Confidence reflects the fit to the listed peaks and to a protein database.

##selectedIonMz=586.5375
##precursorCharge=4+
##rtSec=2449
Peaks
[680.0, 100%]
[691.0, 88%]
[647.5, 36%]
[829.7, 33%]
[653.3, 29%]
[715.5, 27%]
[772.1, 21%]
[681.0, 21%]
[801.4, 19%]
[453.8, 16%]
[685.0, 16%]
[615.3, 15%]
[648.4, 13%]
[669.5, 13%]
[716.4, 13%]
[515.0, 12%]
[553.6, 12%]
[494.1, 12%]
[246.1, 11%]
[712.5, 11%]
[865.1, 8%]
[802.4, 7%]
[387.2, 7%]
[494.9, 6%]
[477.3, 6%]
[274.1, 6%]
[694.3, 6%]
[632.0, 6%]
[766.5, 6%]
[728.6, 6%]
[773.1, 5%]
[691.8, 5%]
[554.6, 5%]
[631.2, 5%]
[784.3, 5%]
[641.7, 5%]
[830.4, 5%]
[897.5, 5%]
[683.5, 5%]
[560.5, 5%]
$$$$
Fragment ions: 647.5 (y5), 631.2 (y10 2+), 680.0 (y11 2+), 453.8 (y11 3+), 715.5 (y12 2+), 772.1 (y13 2+), 515.0 (y13 3+), 829.7 (y14 2+), 553.6 (y14 3+), 865.1 (y15 2+), 653.3 (y17 3+), 691.0 (y18 3+), 728.6 (y19 3+), 274.1 (b2), 387.2 (b3), 615.3 (b5), 801.4 (b7), 784.3 (b7-NH3), 246.1 (a2), 648.4 (y5 isotope), 802.4 (b7 isotope)
Possible peptides:
#1 C(cam)LLNNADLAPHHPKDPVEM(ox)R (99%)
PTMs: carbamidomethylation on C1 and oxidation on M19
Calculated mass: 2342.1260 Da
Precursor error: -2.2 ppm
Explained intensity: 76%
Bonds covered: 10 of 19
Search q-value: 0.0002
Neutral mass: 2342.121 Da
Residues whose order the peaks leave open: H11-D15, P16-R20

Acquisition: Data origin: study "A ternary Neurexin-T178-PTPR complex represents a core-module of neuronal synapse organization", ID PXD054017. Species in the dataset: Mus musculus and Rattus norvegicus. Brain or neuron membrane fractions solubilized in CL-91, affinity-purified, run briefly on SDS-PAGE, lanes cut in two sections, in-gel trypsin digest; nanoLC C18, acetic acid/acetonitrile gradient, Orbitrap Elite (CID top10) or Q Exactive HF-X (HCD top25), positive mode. Recorded for this sample: material: brain membrane fraction; treatment: affinity purification with anti-NRX1-3; method: Orbitrap Elite, CID top10. Digestion was done with trypsin. MS/MS fragmentation: CID. The fragment scans are low resolution (about ±0.5 m/z).